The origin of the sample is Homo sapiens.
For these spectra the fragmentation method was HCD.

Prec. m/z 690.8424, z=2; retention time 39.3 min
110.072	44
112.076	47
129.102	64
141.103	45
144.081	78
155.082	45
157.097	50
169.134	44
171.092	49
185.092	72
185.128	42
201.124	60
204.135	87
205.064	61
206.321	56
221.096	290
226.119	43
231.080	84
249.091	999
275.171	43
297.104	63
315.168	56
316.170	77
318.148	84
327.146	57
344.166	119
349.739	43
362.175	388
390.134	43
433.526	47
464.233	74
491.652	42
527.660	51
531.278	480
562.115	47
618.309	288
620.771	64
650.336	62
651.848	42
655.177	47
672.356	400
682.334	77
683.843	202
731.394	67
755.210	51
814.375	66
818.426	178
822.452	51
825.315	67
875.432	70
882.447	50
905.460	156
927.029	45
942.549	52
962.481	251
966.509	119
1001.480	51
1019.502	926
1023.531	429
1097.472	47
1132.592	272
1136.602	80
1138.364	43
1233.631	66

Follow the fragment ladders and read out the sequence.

The precursor appears at m/z 690.8424 with charge 2+; its neutral mass is 1379.670 Da.

y ladder (C-terminus first), start = water + proton (19.018):
y2 204.135: +185.117 = a mass that would fit G + K
y ion 531.278: +327.143 = a gap (residues unknown)
y ion 618.309: +87.031 = S
y ion 731.394: +113.085 = L/I
y ion 818.426: +87.032 = S
y ion 905.460: +87.034 = S
y ion 962.481: +57.021 = G
y ion 1019.502: +57.021 = G
y ion 1132.592: +113.090 = L/I
y ion 1233.631: +101.039 = T
Taking the last y ion from MH+ leaves 147.05 = M(+15.99)

For the b series, read from the N-terminus and start from a proton (1.007):
b2 249.091: +248.084 = a mass that would fit M(+15.99) + T
b3 362.175: +113.084 = L/I

Putting the steps together: M(+15.99)TLGGSSLS<gap 327.143><gap 185.117>. This is not a full sequence. Any L could be I.

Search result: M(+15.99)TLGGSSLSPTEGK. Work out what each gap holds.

Gap 327.143 -> PTE (327.143)
Gap 185.117 -> GK (185.116)
The peptide's calculated mass is 1379.660 Da.

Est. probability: 0.99
Fragment annotation: {"129.102": "y1-H2O", "185.092": "b2-CH4SO", "201.124": "int. SL", "204.135": "y2", "221.096": "a2", "231.080": "b2-H2O", "249.091": "b2", "315.168": "y3-H2O", "344.166": "b3-H2O", "362.175": "b3", "531.278": "y5", "618.309": "y6", "731.394": "y7", "818.426": "y8", "905.460": "y9", "962.481": "y10", "1019.502": "y11", "1132.592": "y12", "1233.631": "y13"}